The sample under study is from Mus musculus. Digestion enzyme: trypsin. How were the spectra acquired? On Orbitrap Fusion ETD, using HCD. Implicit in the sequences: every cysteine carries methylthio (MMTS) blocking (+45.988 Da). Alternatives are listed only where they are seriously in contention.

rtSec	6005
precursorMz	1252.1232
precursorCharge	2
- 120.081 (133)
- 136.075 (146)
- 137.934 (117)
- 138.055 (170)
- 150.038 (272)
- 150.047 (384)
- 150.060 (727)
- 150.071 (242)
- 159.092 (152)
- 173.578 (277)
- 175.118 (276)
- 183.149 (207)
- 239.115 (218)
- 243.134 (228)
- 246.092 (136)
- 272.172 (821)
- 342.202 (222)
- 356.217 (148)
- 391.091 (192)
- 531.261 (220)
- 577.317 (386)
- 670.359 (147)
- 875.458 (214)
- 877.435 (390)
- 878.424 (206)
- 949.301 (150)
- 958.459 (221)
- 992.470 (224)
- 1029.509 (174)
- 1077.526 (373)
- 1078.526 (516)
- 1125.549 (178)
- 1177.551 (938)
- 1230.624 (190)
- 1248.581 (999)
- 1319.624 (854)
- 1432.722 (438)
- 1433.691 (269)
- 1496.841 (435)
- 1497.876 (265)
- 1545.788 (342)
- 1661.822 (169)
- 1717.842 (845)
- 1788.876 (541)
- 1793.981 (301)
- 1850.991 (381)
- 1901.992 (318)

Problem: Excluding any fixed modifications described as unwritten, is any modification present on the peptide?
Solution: No modification to report.

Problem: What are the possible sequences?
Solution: ATMNLALAGDILAAGQDAQCQLLR (99%)

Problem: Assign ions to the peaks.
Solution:
175.118  y1
877.435  y7
992.470  y8
1177.551  y10
1248.581  y11
1319.624  y12
1432.722  y13
1545.788  y14
1717.842  y16
1788.876  y17
531.261  b5
958.459  b10
246.092  internal-MN
342.202  internal-DIL

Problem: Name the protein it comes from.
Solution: Guanine nucleotide-exchange factor SEC12 (Preb, Q9WUQ2), residues 71 to 94.

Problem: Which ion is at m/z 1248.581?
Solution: The identity of the m/z 1248.581 peak is y11: the last 11 residues (AGQDAQCQLLR), charge 1+.